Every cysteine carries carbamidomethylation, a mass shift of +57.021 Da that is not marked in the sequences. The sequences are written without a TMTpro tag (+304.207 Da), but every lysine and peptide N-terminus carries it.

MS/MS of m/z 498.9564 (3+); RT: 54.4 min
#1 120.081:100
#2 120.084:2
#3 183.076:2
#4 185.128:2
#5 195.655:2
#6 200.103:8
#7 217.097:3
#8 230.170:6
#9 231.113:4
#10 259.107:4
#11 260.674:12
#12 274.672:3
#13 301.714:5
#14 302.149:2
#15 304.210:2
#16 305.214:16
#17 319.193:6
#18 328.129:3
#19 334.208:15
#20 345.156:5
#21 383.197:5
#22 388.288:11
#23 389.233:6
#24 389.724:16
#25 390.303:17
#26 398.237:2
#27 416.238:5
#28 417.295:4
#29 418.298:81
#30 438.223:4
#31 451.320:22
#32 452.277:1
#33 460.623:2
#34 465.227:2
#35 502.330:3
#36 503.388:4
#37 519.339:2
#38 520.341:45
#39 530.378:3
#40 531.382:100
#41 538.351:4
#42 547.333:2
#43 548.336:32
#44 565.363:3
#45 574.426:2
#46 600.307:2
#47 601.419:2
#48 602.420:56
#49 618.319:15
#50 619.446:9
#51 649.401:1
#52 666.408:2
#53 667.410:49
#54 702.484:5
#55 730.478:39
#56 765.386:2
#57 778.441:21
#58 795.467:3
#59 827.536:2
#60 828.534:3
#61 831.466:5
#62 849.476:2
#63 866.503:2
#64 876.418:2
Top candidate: IIAQFS(+79.97)K
Probability: 0.99
Next best: none found
Precursor mass error: -2.0 ppm; Backbone bonds with an ion: 6 of 6; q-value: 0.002; Neutral mass: 1493.847 Da
Peak labels: 120.08 -> imm. F; 531.38 -> b2; 418.30 -> b1; 602.42 -> b3; 667.41 -> y3-H3PO4; 520.34 -> y2-H3PO4; 730.48 -> b4; 451.32 -> y1; 390.30 -> a1; 305.21 -> cleaved tag; 618.32 -> y2; 334.21 -> y3-H3PO4^2; 260.67 -> y2-H3PO4^2; 200.10 -> int AQ; 702.48 -> a4; 383.20 -> y3^2; 503.39 -> a2; 438.22 -> y4-H2O^2; 795.47 -> y4-H3PO4; 574.43 -> a3; 765.39 -> y3; 398.24 -> y4-H3PO4^2; 185.13 -> int IA; 866.50 -> y5-H3PO4; 600.31 -> y2-H2O; 876.42 -> y4-NH3

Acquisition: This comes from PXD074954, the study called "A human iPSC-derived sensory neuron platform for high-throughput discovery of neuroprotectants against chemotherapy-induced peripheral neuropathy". Source species: Homo sapiens. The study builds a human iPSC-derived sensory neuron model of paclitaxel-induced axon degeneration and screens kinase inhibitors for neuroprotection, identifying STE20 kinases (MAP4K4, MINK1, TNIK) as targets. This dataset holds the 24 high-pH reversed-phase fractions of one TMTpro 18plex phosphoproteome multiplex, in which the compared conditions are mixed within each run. Sample conditions: run type: fraction series; extract: Fe-NTA phosphopeptide enrichment; fraction: 21. Cleaved with trypsin. Mass spectrometer Orbitrap Ascend, fragmentation HCD.